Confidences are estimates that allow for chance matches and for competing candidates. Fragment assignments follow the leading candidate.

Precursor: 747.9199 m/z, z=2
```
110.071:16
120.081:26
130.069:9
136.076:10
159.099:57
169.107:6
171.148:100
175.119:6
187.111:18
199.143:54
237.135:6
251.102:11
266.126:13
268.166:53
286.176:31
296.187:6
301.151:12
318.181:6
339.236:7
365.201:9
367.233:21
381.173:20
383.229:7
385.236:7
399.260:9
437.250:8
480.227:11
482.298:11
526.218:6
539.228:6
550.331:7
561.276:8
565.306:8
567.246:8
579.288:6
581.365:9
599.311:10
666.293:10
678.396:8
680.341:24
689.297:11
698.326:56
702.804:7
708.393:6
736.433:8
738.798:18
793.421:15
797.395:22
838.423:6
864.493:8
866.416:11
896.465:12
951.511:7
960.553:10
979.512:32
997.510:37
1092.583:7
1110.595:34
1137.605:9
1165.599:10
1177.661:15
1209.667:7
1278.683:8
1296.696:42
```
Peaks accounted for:
318.181,y2 +WL
698.326,y5 +HQD
797.395,y6 +V
896.465,y7 +V
997.510,y8 +T
1110.595,y9 +L
1209.667,y10 +V
1296.696,y11 +S
199.143,b2 +VV
286.176,b3 +S
1177.661,b11
1092.583,y9-H2O
1278.683,y11-H2O
268.166,b3-H2O
367.233,b4-H2O
581.365,b6-H2O
171.148,a2
237.135,int(VH)
266.126,int(HQ)
399.260,int(VSVL)
437.250,int(TVVH)
110.071,imm H
Candidate: VVSVLTVVHQDWL (99%)
Modified residues: none
Precursor error: +0.7 ppm
Bonds covered: 8 of 12
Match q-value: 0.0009
From protein: Immunoglobulin heavy constant gamma 2 (IGHG2, P01859)
Observed mass: 1493.825 Da
Cleavage: one end was not made by the enzyme
Stretches of unproven order: H9-D11, W12-L13

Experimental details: Taxonomy: Homo sapiens. The study tests whether human amniotic fluid glycoproteins bind the macrophage galactose-type C-type lectin (MGL, CLEC10A), a possible immunoregulatory route during pregnancy. Amniotic fluid proteins were isolated by MGL pull-down and by the GalNAc-binding lectins WFL and VVL, and identified by LC-MS/MS. MGL-isolated proteins were also separated by gel into fractions. Experimental condition: material: amniotic fluid. Cleaved with trypsin. The data come from Orbitrap Exploris 480.